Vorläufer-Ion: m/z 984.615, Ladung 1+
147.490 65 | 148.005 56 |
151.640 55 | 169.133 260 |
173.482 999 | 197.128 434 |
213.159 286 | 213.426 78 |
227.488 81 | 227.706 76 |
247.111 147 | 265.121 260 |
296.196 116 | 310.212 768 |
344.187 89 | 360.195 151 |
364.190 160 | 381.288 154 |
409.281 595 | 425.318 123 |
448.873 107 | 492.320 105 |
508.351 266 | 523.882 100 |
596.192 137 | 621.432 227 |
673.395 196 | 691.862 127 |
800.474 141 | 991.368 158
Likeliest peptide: VLVPVLVM[+15.9949]V
Confidence: 0.80
Alternatives: VIPVLVVM[+15.9949]V (prob. 0.15)
Fragment annotation under the best match:
| m/z | ion |
|---|---|
| 265.121 | y2 +M[+15.9949]V |
| 364.190 | y3 +V |
| 673.395 | y6 +PVL |
| 213.159 | b2 +VL |
| 409.281 | b4 +VP |
| 508.351 | b5 +V |
| 621.432 | b6 +L |
| 247.111 | y2-H2O |
| 381.288 | a4 |
| 296.196 | int(VPV) |
| 310.212 | int(LVP) |
| 360.195 | int(LVM[+15.9949]) |

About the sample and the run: Sample: Homo sapiens. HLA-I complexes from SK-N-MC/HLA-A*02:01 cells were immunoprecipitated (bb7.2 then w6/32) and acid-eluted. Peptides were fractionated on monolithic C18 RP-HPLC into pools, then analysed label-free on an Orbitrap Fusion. Sample conditions: run type: fraction series; strain: SK-N-MC expressing HLA-A*02:01; material: cells; health: Ewing sarcoma; treatment: untreated; extract: HLA class I peptides (bb7.2 immunoprecipitation); fraction: 8. The experiment did not involve protease digestion of the sample. MS instrument: Orbitrap Fusion.